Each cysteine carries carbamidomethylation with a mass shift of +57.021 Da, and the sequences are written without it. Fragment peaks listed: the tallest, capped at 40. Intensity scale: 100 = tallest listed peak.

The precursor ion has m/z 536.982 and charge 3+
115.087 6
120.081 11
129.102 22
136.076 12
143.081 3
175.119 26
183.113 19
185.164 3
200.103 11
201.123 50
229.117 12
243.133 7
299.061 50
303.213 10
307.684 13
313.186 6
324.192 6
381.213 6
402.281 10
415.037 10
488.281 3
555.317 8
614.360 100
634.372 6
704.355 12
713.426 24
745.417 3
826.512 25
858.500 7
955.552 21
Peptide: EVLGAALELVPDVKR [0.99]
Modifications: none
Molecular formula: C72H125N19O22
Monoisotopic mass: 1607.9247 Da
Explained intensity: 68%
Cleavages seen: 9 of 14
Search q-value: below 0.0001
Protein: Glycerophosphoryl diester phosphodiesterase (ugpQ, Q88KY7)
Species: Pseudomonas putida
Precursor neutral mass: 1607.924 Da
Order not shown by the fragments: E1-V2, G4-L7, P11-D12
Fragment annotation:
ion	m/z
internal AA-CO	115.087
internal AA	143.081
y1	175.119
internal GAA	200.103
a2	201.123
b2	229.117
internal LE	243.133
y2	303.213
y5 2+	307.684
internal LGAA	313.186
b3-H2O	324.192
b4-H2O	381.213
y3	402.281
y5	614.360
y12 2+	634.372
y6	713.426
y7	826.512
y8	955.552

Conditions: The sample derives from Pseudomonas putida KT2440. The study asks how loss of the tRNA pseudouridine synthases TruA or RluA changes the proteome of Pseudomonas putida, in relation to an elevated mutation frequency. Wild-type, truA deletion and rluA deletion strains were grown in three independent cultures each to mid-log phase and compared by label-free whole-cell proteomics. Protein cleavage by trypsin. Spectrometer: LTQ Orbitrap XL.